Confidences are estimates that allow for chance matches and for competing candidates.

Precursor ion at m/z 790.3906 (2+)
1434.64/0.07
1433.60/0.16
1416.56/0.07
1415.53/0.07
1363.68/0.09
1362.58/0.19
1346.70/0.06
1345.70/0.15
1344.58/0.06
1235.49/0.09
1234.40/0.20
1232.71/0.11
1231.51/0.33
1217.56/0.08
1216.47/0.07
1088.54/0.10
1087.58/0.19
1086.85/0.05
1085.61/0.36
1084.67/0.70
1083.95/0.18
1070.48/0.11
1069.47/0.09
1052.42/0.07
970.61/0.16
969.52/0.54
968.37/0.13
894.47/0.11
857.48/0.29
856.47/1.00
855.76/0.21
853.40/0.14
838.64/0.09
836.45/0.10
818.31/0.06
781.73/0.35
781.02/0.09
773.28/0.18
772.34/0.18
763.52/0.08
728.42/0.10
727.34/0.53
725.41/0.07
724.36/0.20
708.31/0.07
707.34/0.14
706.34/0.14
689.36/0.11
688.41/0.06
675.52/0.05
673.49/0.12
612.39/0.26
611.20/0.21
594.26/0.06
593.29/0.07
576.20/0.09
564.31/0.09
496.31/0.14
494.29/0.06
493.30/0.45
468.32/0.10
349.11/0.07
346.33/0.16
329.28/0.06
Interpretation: FSNFDIEDLFQAK[Label:13C(6)]
Match confidence: secure, 99%
Calculated monoisotopic mass: 1578.7662 Da
Bond coverage: 7 of 12
Protein: Protein PSP2 (PSP2, P50109)
Location: 120-132
Order not fixed by the main ion series: F1-S2, L9-K13
Assigned peaks: b3 at 349.11, a4 at 468.32, b4 at 496.31, b5-H2O at 593.29, b5 at 611.20, y5 at 612.39, y11^2 at 673.49, b6-H2O at 706.34, b6 at 724.36, b6 13C at 725.41, y6 at 727.34, y6 13C at 728.42, prec-H2O^2 at 781.73, b7-NH3 at 836.45, b7 at 853.40, y7 at 856.47, y7 13C at 857.48, b8 at 968.37, y8 at 969.52, y8 13C at 970.61, y9 at 1084.67, y9 13C at 1085.61, y10 at 1231.51, y11 at 1345.70, y11 13C at 1346.70

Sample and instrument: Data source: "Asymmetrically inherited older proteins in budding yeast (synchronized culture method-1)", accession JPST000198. Taxonomy: Saccharomyces cerevisiae. Recorded for this sample: material: mother cells; treatment: alpha-factor synchronization; time: one cell cycle after G1 release; fraction: fraction 2. Protease used: trypsin. Mass spectrometer used: LTQ Orbitrap. MS2 resolution: low (0.5 m/z tolerance).